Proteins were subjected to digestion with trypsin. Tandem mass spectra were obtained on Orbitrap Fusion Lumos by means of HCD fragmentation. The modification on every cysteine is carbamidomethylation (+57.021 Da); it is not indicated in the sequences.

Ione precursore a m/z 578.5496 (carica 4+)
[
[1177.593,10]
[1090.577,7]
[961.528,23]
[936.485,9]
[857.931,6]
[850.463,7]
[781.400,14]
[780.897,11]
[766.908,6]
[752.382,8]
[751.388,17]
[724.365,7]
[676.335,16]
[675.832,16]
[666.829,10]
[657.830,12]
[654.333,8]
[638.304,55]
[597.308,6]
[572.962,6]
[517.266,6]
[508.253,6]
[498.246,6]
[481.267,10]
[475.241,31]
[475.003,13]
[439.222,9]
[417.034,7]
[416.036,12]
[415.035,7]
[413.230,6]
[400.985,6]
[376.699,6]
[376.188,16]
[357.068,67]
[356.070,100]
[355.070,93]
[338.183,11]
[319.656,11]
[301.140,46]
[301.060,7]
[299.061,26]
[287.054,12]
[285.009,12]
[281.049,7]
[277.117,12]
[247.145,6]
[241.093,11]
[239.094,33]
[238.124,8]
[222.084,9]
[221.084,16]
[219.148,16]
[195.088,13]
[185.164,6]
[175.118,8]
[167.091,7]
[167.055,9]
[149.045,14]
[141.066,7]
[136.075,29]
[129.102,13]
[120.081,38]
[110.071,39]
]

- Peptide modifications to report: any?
  The answer is no.

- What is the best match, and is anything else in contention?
  FVGHGVGPVFHSEPLIYHYR (prob. 99%)

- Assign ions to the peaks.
  y4	638.304
Imm-H	110.071
Imm-F	120.081
y3	475.241
Imm-Y	136.075
y7	961.528
b8	751.388
b13++ isotope	676.335
b13++	675.832
a2	219.148
b15++ isotope	781.400
y10++	657.830
y4++	319.656
y2	338.183
b15++	780.897
y7++	481.267
b13-H2O++	666.829
y9	1177.593
y3++	238.124
b7	654.333
y1	175.118
b9	850.463
y8	1090.577
b14++	724.365
b2	247.145
b6	597.308
b5	498.246
y14++	857.931

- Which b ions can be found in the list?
  b2, b5, b6, b7, b8, b9, b13, b14 and b15.

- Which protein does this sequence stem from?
  Methionine aminopeptidase 1B, chloroplastic (MAP1B, Q9FV52), residues 287 to 306 (shared; other genes: 4).

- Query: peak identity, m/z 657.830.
  At m/z 657.830: y10++, corresponding to the last 10 residues (HSEPLIYHYR), charge 2+.

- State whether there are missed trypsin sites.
  No, none.